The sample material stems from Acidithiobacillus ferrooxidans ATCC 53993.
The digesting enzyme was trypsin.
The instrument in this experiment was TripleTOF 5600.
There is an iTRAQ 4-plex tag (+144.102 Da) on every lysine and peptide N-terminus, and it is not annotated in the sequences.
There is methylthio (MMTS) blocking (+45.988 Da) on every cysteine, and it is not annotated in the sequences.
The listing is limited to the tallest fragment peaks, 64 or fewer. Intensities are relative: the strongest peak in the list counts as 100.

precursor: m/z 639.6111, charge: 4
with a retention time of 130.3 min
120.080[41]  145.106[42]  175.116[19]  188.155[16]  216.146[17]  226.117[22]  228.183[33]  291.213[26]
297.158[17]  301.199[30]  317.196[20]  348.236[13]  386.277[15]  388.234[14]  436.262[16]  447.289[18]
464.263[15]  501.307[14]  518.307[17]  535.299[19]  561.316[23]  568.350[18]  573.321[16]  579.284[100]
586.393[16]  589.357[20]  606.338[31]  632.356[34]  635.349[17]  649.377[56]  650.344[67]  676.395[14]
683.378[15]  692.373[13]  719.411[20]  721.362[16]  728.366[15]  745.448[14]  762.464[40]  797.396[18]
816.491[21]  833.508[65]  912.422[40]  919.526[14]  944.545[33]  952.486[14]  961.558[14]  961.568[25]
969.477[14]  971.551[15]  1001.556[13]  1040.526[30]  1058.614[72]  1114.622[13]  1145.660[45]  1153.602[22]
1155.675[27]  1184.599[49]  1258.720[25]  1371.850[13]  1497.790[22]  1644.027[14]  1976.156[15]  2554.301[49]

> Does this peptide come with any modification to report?
Negative.

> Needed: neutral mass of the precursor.
2554.415 Da [(m/z − 1.00728) × 4].

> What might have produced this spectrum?
ATFDAFDKLISPQAIAMKR (prob. 99%)

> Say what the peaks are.
b4 at 579.284; y8 at 1058.614; y6 at 833.508; y4 at 649.377; b8 at 1184.599; y9 at 1145.660; imm(F) at 120.080; y5 at 762.464; b7 at 912.422; y4-NH3 at 632.356; y7-NH3 at 944.545; int(AFDK) at 606.338; y7 at 961.568; y10 at 1258.720; y3-NH3 at 561.316; int(PQ) at 226.117; b11 at 1497.790; y6-NH3 at 816.491; b2 at 317.196; y1 at 175.116; int(FDK) at 535.299; b6 at 797.396; b1 at 216.146; prec-NH3 4+ at 635.349; a1 at 188.155; a3 at 436.262; y9 2+ at 573.321; b3 at 464.263; y12 at 1644.027; y5-NH3 at 745.448; y11 at 1371.850